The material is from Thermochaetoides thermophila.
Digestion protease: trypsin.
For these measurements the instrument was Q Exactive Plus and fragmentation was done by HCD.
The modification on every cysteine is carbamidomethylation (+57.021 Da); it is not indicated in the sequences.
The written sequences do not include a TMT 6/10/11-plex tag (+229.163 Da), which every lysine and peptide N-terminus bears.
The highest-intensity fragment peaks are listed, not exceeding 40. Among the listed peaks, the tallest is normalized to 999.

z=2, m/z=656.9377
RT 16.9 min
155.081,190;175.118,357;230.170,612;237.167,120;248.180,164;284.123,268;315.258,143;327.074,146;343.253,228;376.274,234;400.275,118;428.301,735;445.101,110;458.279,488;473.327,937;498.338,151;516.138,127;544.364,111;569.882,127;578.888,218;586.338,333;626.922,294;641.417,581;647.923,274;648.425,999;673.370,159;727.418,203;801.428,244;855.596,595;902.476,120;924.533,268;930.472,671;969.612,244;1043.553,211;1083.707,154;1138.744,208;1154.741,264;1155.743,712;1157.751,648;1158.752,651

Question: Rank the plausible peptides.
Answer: IDKPILR
Estimated probability: 0.90

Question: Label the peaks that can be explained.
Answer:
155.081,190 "?";175.118,357 "y1";230.170,612 "intact tag";237.167,120 "?";248.180,164 "?";284.123,268 "?";315.258,143 "a1";327.074,146 "?";343.253,228 "b1";376.274,234 "?";400.275,118 "?";428.301,735 "y5(2+)";445.101,110 "?";458.279,488 "b2";473.327,937 "?";498.338,151 "y4";516.138,127 "?";544.364,111 "?";569.882,127 "b6(2+)";578.888,218 "?";586.338,333 "?";626.922,294 "?";641.417,581 "?";647.923,274 "?";648.425,999 "precursor-NH3(2+)";673.370,159 "?";727.418,203 "?";801.428,244 "?";855.596,595 "y5";902.476,120 "?";924.533,268 "?";930.472,671 "?";969.612,244 "?";1043.553,211 "?";1083.707,154 "?";1138.744,208 "?";1154.741,264 "?";1155.743,712 "?";1157.751,648 "?";1158.752,651 "?"